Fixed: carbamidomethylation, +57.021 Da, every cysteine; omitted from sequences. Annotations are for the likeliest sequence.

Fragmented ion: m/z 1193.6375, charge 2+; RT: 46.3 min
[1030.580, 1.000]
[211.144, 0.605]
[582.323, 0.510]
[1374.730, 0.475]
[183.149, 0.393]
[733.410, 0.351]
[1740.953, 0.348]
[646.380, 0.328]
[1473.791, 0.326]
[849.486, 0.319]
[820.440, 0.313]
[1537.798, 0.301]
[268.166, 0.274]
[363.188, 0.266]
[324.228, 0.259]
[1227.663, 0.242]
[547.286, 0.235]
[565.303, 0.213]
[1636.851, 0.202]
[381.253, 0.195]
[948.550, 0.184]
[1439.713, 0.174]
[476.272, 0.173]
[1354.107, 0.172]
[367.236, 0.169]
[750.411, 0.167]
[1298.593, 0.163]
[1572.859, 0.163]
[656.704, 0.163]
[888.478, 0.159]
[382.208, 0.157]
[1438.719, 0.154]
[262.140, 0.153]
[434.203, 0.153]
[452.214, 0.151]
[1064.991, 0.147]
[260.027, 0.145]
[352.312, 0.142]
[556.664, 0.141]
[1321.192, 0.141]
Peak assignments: 262.140 is y2 +DK, 363.188 is y3 +T, 476.272 is y4 +L, 646.380 is y6 +GL, 733.410 is y7 +S, 820.440 is y8 +S, 1030.580 is y10 +PL, 1438.719 is y13 +FNM[Oxidation], 1537.798 is y14 +V, 1636.851 is y15 +V, 211.144 is b2 +PL, 324.228 is b3 +L, 381.253 is b4 +G, 582.323 is b6 +SN, 750.411 is b8 +PA, 849.486 is b9 +V, 948.550 is b10 +V, 1227.663 is y12-CH4SO, 1374.730 is y13-CH4SO, 1473.791 is y14-CH4SO, 1572.859 is y15-CH4SO, 1740.953 is y17-CH4SO, 565.303 is b6-NH3, 183.149 is a2, 268.166 is internal PAV, 367.236 is internal PAVV, 382.208 is internal NPAV, 1439.713 is y13 isotope
Ranking:
1) PLLGSNPAVVFNM[Oxidation]PLSSGLLTDK (prob. 0.99)
Formula: C107H176N26O33S | Bonds covered: 14 of 22 | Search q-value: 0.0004 | From protein: LVIVD repeat protein (Fjoh_2960, A5FFN4) | Residues: 166-188 | Protein's organism: Flavobacterium johnsoniae | Order taken from the database: P1-L2, S5-N6, P7-A8, F11-M13, P14-L15, G18-L19, D22-K23

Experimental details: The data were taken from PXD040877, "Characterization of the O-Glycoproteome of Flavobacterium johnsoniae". The sample material stems from Flavobacterium johnsoniae UW101. Experimental condition: strain: UW101; extract: SDS-PAGE gel bands, trypsin digest. Digestion was done with trypsin. Measurements were performed with Orbitrap Fusion Lumos as the instrument.